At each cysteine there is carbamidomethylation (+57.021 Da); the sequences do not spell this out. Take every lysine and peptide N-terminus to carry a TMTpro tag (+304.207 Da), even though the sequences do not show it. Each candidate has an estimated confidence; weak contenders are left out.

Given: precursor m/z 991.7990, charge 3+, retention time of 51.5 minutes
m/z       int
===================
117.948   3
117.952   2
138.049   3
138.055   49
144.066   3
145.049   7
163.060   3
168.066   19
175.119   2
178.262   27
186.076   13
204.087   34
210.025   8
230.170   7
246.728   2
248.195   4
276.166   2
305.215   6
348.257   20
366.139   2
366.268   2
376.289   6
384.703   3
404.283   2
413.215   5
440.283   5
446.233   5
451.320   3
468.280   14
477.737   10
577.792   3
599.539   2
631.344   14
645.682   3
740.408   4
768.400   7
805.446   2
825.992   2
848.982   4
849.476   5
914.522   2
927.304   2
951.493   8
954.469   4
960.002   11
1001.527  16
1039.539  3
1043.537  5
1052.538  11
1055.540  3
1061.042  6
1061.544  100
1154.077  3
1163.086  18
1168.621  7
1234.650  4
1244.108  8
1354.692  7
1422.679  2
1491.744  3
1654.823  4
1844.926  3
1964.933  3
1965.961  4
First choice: YYHGELSYLN(HexNAc2Hex4)VTR (high)
Modified residues: an N-glycan of composition HexNAc2Hex4 on N10
Formula: C122[13C]7H198N22[15N]2O55
Calculated mass: 2972.3610 Da
Precursor mass error: +4.8 ppm
Matched intensity: 61%
Order not shown by the fragments: L6-S7, Y8-V11
Fragment annotation:
ox HexNAc fragment	138.06
ox HexNAc fragment	144.07
ox HexNAc-2H2O	168.07
y1	175.12
ox HexNAc-H2O	186.08
ox HexNAc	204.09
y2	276.17
tag ion	305.22
ox HexHexNAc	366.14
b3 2+	384.70
b4 2+	413.22
a1	440.28
b1	468.28
b5 2+	477.74
b7 2+	577.79
b2	631.34
a3	740.41
b3	768.40
b5	954.47
Y0 2+	960.00
Y1 2+	1061.54
Y2 2+	1163.09
Y3 2+	1244.11

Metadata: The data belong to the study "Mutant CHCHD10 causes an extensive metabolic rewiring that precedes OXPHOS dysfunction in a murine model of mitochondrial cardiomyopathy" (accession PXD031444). Species sampled: Mus musculus. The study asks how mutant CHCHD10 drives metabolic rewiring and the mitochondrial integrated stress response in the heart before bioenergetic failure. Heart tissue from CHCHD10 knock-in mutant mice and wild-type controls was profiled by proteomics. The sample: material: heart. The digest was prepared with trypsin. Setup: Orbitrap Fusion Lumos, HCD.